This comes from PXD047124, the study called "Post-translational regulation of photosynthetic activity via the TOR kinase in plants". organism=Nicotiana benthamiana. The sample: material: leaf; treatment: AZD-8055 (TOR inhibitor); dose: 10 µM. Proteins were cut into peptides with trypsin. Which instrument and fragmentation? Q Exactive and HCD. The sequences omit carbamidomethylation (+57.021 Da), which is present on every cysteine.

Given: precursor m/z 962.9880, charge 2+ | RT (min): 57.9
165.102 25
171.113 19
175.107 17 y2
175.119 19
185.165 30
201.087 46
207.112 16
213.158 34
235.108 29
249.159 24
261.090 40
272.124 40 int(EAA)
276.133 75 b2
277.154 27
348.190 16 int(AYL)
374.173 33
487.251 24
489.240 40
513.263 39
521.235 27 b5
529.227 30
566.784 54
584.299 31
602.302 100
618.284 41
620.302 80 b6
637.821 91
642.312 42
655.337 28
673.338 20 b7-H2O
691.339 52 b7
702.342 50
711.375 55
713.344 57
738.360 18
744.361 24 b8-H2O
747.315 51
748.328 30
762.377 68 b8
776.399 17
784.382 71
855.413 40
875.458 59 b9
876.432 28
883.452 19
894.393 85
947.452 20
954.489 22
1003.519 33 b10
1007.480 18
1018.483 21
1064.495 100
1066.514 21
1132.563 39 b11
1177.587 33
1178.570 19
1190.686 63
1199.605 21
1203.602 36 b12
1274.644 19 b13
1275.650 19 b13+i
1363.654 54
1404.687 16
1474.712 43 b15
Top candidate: FQSSAVAALQEAAEAYLVG
Match probability: 99%
Close rivals: n/a
Formula: C86H133N21O29; Calculated mass: 1923.9578 Da; Precursor mass error: +1.9 ppm; Matched intensity: 27%; Bond coverage: 12 of 18; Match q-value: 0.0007; Termini: one end was not made by the enzyme; Order taken from the database: F1-Q2, S3-A5, E14-A15, Y16-L17, V18-G19